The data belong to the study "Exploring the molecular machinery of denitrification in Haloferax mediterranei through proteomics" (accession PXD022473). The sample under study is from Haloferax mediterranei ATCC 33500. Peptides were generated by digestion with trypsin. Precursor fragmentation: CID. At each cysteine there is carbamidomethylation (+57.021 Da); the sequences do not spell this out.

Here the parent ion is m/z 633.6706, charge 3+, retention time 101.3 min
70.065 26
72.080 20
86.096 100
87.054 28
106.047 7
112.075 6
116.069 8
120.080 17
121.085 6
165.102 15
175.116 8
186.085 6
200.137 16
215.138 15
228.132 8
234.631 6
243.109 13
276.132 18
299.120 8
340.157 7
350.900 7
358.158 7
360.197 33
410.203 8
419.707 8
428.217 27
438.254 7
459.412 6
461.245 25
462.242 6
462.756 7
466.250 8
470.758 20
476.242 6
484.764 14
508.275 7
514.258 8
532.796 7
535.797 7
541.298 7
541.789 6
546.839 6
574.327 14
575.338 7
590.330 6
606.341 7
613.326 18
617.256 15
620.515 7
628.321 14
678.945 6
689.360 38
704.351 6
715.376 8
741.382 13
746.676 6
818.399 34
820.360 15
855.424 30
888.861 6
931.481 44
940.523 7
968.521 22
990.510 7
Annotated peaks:
y1 +R 175.116
y3 +GQ 360.197
y4 +T 461.245
y5 +L 574.327
y6 +D 689.360
y7 +E 818.399
y8 +L 931.481
y8^2 466.250
b4 514.258
b5 +V 613.326
b6 +Q 741.382
b7 +N 855.424
b7^2 428.217
b8 +I 968.521
b8^2 484.764
b9^2 +L 541.298
b7-17^2 419.707
b8-17^2 476.242
b9-17^2 532.796
GQ internal 186.085
VQ-28 internal 200.137
LT internal 215.138
VQ internal 228.132
QN internal 243.109
LED internal 358.158
Imm-V 72.080
Imm-L/I 86.096
Imm-N 87.054
Proposed sequence: DREIVQNILEDLTGQR
Reliability: 0.60
Lower-ranked matches: DRELVQNILEDLTGQR - 0.35
Mass alone cannot separate the I and L versions.
Observed mass: 1897.990 Da